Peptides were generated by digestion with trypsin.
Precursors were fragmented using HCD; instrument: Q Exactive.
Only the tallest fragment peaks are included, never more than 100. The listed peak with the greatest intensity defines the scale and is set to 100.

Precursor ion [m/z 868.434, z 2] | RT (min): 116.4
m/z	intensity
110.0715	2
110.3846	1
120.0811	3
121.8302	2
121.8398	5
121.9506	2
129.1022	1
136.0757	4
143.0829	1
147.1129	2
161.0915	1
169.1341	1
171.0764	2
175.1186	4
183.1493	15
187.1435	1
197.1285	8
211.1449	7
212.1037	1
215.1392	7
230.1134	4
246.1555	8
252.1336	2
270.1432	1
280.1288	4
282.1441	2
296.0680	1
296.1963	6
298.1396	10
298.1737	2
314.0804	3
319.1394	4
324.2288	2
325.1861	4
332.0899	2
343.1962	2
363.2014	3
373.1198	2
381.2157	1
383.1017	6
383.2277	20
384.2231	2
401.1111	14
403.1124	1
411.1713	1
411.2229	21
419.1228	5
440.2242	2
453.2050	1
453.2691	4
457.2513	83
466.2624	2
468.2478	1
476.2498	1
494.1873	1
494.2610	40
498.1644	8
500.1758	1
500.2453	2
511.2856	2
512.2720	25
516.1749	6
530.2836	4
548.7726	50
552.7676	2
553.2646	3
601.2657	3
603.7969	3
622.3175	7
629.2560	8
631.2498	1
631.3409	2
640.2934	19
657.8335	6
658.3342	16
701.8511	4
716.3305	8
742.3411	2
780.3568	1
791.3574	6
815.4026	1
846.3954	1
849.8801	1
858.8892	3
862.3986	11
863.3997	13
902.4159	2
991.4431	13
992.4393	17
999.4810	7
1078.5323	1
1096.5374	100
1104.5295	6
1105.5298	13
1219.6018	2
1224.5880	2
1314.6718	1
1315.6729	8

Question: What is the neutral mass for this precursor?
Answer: The m/z less the proton mass (1.00728), all multiplied by 2, is 1734.853 Da.

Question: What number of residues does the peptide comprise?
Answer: 17 residues in total.

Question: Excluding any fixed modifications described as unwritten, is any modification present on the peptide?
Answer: Yes, report cyclisation to pyroglutamate on the N-terminus.

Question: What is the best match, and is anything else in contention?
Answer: [Gln->pyro-Glu]-QSVLTQPPSVSGDPGQR 99%

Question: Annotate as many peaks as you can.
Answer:
a2: 171.0764
y1: 175.1186
internal LT-CO: 187.1435
internal LT-H2O: 197.1285
internal TQ-H2O: 212.1037
internal LT: 215.1392
internal TQ: 230.1134
a3: 270.1432
b3-H2O: 280.1288
internal PPS: 282.1441
b3: 298.1396
internal LTQ-H2O: 325.1861
internal LTQ: 343.1962
internal PPSV: 381.2157
a4: 383.2277
b4: 411.2229
y4-NH3: 440.2242
y4: 457.2513
internal PPSVS: 468.2478
b5-H2O: 494.2610
y10²⁺: 500.2453
b5: 512.2720
y11²⁺: 548.7726
y12-H2O²⁺: 603.7969
b6-H2O: 622.3175
y7: 716.3305
y8: 815.4026
y10: 999.4810
y11-H2O: 1078.5323
y11: 1096.5374
y12: 1224.5880

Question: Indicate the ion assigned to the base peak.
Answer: It is y11 at m/z 1096.5374: the last 11 residues (PPSVSGDPGQR), charge 1+.